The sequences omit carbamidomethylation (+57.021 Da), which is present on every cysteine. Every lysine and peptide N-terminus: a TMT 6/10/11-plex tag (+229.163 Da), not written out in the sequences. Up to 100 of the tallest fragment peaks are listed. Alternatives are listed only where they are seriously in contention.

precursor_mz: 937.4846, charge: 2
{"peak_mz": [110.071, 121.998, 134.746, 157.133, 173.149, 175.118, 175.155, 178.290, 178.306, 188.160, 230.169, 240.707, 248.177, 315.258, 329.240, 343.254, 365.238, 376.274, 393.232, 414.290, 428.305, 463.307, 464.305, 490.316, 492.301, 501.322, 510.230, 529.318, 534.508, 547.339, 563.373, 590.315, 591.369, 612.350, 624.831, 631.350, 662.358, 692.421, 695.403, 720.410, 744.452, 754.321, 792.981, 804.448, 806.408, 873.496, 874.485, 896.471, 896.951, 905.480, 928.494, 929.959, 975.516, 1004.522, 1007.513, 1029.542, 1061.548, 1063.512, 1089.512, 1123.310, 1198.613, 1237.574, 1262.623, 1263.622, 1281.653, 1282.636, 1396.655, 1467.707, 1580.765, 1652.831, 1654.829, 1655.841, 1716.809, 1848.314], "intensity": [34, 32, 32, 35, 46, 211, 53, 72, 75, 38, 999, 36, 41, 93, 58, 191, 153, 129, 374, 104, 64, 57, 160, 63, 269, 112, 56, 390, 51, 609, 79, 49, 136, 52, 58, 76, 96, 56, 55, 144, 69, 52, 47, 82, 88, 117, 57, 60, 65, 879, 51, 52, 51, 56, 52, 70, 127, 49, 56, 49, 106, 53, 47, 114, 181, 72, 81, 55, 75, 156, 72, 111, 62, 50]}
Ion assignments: 175.118 is y1 +R; 631.350 is y5; 1061.548 is y9; 1198.613 is y10 +H; 343.254 is b1 +L; 414.290 is b2 +A; 529.318 is b3 +D; 1281.653 is y11-CH4SO; 1467.707 is y13-CH4SO; 612.350 is b4-CH4SO; 315.258 is a1; 501.322 is a3; 905.480 is prec-CH4SO^2; 110.071 is imm H; 230.169 is tag ion
Top candidate: LADM[+15.9949]HSTEISLQQR
Reliability: firm
Competing matches: -
Monoisotopic mass: 1872.9567 Da
Precursor error: -1.1 ppm
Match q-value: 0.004

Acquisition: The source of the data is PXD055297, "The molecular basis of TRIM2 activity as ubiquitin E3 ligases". The study covers Homo sapiens and Mus musculus. Sample details: method: TMT isobaric labelling, high pH reversed-phase fractionation, nanoLC-MS/MS DDA; fraction: fraction 10. The proteins were cleaved with trypsin. Note that fragmentation was by HCD.